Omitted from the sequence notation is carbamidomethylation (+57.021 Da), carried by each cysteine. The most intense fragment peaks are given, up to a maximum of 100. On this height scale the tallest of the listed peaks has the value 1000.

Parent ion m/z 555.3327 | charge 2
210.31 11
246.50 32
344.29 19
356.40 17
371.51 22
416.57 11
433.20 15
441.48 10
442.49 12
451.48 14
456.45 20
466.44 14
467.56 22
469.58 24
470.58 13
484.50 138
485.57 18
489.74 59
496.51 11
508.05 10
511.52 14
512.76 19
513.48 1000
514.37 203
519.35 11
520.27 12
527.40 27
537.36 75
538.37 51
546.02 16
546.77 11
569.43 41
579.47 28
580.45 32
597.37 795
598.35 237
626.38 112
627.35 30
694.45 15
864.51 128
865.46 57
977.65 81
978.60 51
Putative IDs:
#1 IQELLPGILN [0.99]
Chemical formula: C51H88N12O15
Monoisotopic mass: 1108.6492 Da
Error: +1.5 ppm
Share of listed intensity explained: 83%
Bond coverage: 5 of 9
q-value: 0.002
Measured neutral mass: 1108.651 Da
Termini: one end was not made by the enzyme
Order not shown by the fragments: I1-E3, P6-I8
Fragment ions: {"371.51": "b3", "467.56": "b4-NH3", "484.50": "b4", "485.57": "b4 13C", "513.48": "y5", "514.37": "y5 13C", "569.43": "a5", "579.47": "b5-H2O", "580.45": "b5-NH3", "597.37": "b5", "598.35": "b5 13C", "626.38": "y6", "627.35": "y6 13C", "864.51": "b8", "865.46": "b8 13C", "977.65": "b9"}

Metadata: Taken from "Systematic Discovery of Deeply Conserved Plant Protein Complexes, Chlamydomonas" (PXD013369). The material is from Chlamydomonas reinhardtii. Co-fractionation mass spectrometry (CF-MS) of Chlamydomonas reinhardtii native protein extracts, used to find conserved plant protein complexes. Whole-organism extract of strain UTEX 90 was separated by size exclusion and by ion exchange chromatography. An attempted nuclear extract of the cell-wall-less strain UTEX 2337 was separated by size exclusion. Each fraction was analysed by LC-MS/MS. Conditions of this sample: run type: fraction series; material: whole cells; fraction: 50. Proteins were digested with trypsin. For these spectra the fragmentation method was CID. Fragments were measured at unit resolution, so match them within 0.5 m/z.